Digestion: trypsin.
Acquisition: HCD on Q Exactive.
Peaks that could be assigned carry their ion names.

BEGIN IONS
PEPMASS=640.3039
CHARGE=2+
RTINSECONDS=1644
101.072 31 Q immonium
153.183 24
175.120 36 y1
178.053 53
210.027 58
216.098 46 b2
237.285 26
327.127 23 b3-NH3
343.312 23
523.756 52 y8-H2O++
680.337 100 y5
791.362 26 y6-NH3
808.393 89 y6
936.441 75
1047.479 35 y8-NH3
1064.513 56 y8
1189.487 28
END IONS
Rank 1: TNQQQTEQFR
Reliability: near certain
Mods: none | Molecular formula: C52H82N18O20 | Precursor mass error: -1.6 ppm | Explained intensity: 63% | Bonds covered: 4 of 9 | Observed mass: 1278.593 Da | Order taken from the database: T1-N2, T6-F9